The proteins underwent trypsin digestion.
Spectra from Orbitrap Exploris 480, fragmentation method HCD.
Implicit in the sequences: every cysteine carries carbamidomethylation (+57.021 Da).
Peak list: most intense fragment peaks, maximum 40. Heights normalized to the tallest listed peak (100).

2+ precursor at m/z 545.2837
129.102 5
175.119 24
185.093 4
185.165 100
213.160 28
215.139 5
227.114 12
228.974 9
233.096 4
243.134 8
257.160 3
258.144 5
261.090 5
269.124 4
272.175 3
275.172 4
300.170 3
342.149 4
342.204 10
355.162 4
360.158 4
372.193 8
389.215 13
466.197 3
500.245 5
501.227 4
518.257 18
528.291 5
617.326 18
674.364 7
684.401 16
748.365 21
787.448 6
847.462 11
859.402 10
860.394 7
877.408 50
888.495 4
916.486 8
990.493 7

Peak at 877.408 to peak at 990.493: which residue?
They sit 113.085 apart, and that matches leucine or isoleucine (L/I) (residue mass 113.084).

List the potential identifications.
VIEMVENQK
Conf.: almost certain

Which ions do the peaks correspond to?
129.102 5 y1-H2O
175.119 24 n/a
185.093 4 n/a
185.165 100 a2
213.160 28 b2
215.139 5 int. IE-CO
227.114 12 n/a
228.974 9 n/a
233.096 4 int. EM-CO
243.134 8 int. IE
257.160 3 y2-H2O
258.144 5 y2-NH3
261.090 5 int. EM
269.124 4 n/a
272.175 3 n/a
275.172 4 y2
300.170 3 n/a
342.149 4 int. EMV-H2O
342.204 10 b3
355.162 4 n/a
360.158 4 int. EMV
372.193 8 n/a
389.215 13 y3
466.197 3 n/a
500.245 5 y4-H2O
501.227 4 y4-NH3
518.257 18 y4
528.291 5 n/a
617.326 18 y5
674.364 7 n/a
684.401 16 n/a
748.365 21 y6
787.448 6 n/a
847.462 11 n/a
859.402 10 y7-H2O
860.394 7 n/a
877.408 50 y7
888.495 4 n/a
916.486 8 n/a
990.493 7 y8

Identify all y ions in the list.
y2, y3, y4, y5, y6, y7 and y8.

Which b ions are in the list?
b2 and b3.